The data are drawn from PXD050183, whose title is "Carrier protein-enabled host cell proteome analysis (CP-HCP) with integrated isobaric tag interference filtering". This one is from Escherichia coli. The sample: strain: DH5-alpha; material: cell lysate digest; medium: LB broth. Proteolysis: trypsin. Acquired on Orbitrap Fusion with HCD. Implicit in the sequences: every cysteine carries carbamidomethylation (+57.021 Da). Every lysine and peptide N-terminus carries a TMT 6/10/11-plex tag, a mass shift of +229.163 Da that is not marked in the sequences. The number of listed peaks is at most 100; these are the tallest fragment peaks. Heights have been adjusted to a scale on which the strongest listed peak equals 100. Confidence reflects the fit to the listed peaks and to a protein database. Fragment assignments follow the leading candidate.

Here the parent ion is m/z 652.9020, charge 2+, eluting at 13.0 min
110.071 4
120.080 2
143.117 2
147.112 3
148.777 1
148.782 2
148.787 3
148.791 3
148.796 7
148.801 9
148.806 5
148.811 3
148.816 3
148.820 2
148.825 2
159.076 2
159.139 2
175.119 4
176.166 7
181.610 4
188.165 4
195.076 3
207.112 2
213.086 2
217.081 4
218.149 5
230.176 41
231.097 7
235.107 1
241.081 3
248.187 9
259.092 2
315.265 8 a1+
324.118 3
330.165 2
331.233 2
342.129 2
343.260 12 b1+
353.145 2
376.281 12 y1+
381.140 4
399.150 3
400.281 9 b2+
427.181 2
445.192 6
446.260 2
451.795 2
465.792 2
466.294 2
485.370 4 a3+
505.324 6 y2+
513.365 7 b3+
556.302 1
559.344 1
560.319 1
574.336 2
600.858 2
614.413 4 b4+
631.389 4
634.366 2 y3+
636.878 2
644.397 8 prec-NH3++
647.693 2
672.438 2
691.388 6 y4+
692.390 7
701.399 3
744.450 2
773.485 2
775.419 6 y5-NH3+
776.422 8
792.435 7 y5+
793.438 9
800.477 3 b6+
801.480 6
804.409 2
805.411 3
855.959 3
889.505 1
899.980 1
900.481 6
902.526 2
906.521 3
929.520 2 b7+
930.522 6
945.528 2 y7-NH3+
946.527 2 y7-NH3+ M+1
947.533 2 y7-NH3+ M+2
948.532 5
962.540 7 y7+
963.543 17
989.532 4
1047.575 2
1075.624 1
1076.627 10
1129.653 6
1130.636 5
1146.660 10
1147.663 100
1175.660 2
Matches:
1. LGLTGEEK - 0.99
Modifications: only the fixed ones
Molecular formula: C52[13C]8H103N11[15N]2O18
Monoisotopic mass: 1303.7753 Da
Mass error: +10.8 ppm
Share of listed intensity explained: 20%
Cleavages seen: 7 of 7
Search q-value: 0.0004
Peptide ends: one end was not made by the enzyme